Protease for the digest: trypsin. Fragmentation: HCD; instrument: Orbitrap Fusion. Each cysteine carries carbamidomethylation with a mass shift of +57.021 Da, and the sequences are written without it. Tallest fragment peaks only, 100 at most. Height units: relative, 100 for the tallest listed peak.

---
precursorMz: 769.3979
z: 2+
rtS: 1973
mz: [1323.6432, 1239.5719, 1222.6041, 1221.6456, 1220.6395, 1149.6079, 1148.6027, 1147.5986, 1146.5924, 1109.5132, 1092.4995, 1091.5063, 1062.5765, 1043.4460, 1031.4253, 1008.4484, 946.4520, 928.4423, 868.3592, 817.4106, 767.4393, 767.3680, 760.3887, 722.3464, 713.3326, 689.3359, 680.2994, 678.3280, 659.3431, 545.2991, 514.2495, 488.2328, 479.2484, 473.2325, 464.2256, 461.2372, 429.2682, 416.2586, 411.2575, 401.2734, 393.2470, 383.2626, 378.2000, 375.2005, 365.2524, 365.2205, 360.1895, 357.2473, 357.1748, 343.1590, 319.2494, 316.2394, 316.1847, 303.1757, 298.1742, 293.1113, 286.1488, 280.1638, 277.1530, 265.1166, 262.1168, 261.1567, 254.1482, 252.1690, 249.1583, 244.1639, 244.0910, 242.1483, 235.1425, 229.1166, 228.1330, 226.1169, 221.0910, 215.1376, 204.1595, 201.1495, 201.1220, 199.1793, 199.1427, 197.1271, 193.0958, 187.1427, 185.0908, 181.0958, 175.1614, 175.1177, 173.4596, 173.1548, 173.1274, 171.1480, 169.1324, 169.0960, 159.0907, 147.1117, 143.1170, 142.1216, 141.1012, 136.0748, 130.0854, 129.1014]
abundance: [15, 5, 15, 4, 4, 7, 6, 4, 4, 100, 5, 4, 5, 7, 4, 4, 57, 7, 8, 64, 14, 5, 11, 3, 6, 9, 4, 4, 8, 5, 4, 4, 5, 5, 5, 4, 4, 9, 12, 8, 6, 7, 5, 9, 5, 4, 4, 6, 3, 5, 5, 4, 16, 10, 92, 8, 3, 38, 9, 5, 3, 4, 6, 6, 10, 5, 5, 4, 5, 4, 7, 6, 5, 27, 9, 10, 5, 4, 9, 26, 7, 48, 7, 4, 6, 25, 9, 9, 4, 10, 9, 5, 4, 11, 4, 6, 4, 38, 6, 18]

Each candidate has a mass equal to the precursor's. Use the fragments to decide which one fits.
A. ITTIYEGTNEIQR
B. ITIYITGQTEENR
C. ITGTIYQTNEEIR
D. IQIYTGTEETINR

The peptide is ITTIYEGTNEIQR (A). b and y ions matched: 14 for A, 3 for B, 3 for C and 2 for D.

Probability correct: 0.99
Fragment ions: 175.1177 -> y1 +R, 303.1757 -> y2 +Q, 416.2586 -> y3 +I, 545.2991 -> y4 +E, 659.3431 -> y5 +N, 760.3887 -> y6 +T, 817.4106 -> y7 +G, 946.4520 -> y8 +E, 1109.5132 -> y9 +Y, 1222.6041 -> y10 +I, 1323.6432 -> y11 +T, 215.1376 -> b2 +IT, 316.1847 -> b3 +T, 429.2682 -> b4 +I, 286.1488 -> y2-17, 928.4423 -> y8-18, 1091.5063 -> y9-18, 197.1271 -> b2-18, 298.1742 -> b3-18, 411.2575 -> b4-18, 187.1427 -> a2, 401.2734 -> a4, 242.1483 -> int IQ, 244.0910 -> int NE, 249.1583 -> int IY-28, 265.1166 -> int YE-28, 277.1530 -> int IY, 293.1113 -> int YE, 357.1748 -> int NEI, 360.1895 -> int TIY-18, 378.2000 -> int TIY, 479.2484 -> int TTIY, 136.0748 -> immonium Y